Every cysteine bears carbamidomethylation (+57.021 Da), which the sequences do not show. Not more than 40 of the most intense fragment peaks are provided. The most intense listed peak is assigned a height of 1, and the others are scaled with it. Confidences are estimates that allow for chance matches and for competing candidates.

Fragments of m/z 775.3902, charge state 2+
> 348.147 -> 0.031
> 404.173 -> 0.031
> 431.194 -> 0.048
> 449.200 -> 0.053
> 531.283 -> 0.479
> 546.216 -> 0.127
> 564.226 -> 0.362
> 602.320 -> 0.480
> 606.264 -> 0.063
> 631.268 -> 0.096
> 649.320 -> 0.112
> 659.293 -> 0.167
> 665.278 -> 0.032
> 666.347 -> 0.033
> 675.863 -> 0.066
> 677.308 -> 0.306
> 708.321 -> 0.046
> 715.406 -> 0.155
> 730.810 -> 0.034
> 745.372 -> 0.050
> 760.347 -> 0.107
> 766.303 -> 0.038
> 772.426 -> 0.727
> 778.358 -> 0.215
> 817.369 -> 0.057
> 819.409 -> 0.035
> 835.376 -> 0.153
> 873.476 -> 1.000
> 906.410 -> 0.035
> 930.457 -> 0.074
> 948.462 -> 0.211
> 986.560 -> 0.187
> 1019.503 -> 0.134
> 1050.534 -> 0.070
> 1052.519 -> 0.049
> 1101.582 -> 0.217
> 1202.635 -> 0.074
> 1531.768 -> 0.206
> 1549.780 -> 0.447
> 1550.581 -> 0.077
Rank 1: AEFTDITGLAPASTR - 99%
PTMs: none
Calculated mass: 1548.7784 Da
Backbone bonds with an ion: 8 of 14
Protein match: RNA-binding protein VTS1 (PDIGIT_LOCUS12148, A0A9W4UN38)
Residues: 226-240
Species: Periconia digitata
Precursor neutral mass: 1548.766 Da
Ions assigned:
> 348.147 -> 0.031 "unknown"
> 404.173 -> 0.031 "unknown"
> 431.194 -> 0.048 "b4-H2O"
> 449.200 -> 0.053 "b4"
> 531.283 -> 0.479 "y5"
> 546.216 -> 0.127 "b5-H2O"
> 564.226 -> 0.362 "b5"
> 602.320 -> 0.480 "y6"
> 606.264 -> 0.063 "unknown"
> 631.268 -> 0.096 "unknown"
> 649.320 -> 0.112 "unknown"
> 659.293 -> 0.167 "b6-H2O"
> 665.278 -> 0.032 "unknown"
> 666.347 -> 0.033 "y13-H2O++"
> 675.863 -> 0.066 "unknown"
> 677.308 -> 0.306 "b6"
> 708.321 -> 0.046 "unknown"
> 715.406 -> 0.155 "y7"
> 730.810 -> 0.034 "unknown"
> 745.372 -> 0.050 "unknown"
> 760.347 -> 0.107 "b7-H2O"
> 766.303 -> 0.038 "unknown"
> 772.426 -> 0.727 "y8"
> 778.358 -> 0.215 "b7"
> 817.369 -> 0.057 "b8-H2O"
> 819.409 -> 0.035 "unknown"
> 835.376 -> 0.153 "b8"
> 873.476 -> 1.000 "y9"
> 906.410 -> 0.035 "unknown"
> 930.457 -> 0.074 "b9-H2O"
> 948.462 -> 0.211 "b9"
> 986.560 -> 0.187 "y10"
> 1019.503 -> 0.134 "b10"
> 1050.534 -> 0.070 "unknown"
> 1052.519 -> 0.049 "unknown"
> 1101.582 -> 0.217 "y11"
> 1202.635 -> 0.074 "y12"
> 1531.768 -> 0.206 "unknown"
> 1549.780 -> 0.447 "parent"
> 1550.581 -> 0.077 "unknown"

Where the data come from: This one is from Periconia digitata. Mycelium ground in liquid nitrogen, sequential Tris/NaCl/urea/guanidine extraction, reduction, alkylation, trypsin digestion, C18 cleanup; nanoUHPLC timsTOF Pro PASEF DDA, Aurora C18 column, 57 min gradient. The sample: strain: Y3 (CNCM I-4278); material: mycelium. Peptides were generated by digestion with trypsin. The mass spectrometer was timsTOF Pro.